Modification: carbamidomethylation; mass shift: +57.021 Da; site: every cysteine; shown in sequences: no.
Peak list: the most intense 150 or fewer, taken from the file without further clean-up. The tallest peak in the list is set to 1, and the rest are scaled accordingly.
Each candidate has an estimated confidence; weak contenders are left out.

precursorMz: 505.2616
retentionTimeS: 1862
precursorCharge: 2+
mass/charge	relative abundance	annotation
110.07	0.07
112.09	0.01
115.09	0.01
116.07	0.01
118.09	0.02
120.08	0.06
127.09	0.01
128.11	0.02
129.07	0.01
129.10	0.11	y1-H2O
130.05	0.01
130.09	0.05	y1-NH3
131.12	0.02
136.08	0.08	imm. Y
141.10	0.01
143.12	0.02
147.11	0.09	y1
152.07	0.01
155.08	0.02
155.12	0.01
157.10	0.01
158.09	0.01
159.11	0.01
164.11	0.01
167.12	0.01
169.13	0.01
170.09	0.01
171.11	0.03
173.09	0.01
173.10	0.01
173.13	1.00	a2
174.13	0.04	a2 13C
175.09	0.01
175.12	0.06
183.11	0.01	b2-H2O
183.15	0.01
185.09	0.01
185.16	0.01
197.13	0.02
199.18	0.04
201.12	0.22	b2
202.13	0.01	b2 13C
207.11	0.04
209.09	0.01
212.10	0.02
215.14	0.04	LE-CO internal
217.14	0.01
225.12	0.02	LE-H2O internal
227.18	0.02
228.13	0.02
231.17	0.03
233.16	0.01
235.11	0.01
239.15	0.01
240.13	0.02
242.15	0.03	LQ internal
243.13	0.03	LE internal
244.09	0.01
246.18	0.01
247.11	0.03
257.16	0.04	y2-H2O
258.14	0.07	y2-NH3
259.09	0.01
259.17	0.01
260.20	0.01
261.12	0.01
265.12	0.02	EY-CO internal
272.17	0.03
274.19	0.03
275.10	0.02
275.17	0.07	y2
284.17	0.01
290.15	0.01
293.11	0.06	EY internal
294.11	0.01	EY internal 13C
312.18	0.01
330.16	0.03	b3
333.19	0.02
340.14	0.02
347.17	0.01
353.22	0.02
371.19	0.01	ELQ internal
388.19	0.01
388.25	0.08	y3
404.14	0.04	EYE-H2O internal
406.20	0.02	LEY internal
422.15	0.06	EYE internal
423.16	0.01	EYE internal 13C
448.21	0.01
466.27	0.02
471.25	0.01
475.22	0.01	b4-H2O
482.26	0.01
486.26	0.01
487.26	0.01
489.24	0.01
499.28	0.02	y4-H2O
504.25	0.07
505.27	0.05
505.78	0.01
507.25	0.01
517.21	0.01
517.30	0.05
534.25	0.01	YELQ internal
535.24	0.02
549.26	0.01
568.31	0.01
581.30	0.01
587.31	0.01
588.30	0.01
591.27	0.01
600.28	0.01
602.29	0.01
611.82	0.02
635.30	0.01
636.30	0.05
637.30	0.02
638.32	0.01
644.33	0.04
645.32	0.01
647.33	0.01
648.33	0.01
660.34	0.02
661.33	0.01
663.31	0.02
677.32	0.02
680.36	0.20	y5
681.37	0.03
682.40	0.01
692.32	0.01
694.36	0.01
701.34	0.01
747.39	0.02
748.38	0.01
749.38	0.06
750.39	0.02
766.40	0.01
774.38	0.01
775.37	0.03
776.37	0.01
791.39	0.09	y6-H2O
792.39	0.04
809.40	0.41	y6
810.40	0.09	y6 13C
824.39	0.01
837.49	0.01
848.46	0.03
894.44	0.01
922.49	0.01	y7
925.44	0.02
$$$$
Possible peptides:
* SLEYELQK [very strong]
Mods: none | Error: -4.1 ppm | Order not fixed by the main ion series: Y4-E5

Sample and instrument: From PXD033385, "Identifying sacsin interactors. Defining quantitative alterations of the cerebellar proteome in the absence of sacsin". Species listed for the study: Homo sapiens and Mus musculus. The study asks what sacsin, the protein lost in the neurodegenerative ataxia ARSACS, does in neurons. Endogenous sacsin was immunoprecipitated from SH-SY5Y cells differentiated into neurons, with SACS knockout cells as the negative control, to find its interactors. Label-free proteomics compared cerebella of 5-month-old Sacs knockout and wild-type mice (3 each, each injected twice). Sample conditions: strain: C57BL/6; material: cerebellum; genotype: Sacs knockout; extract: whole tissue lysate (8 M urea); method: Orbitrap Exploris 480. The proteins had been digested by trypsin. Fragmented using HCD.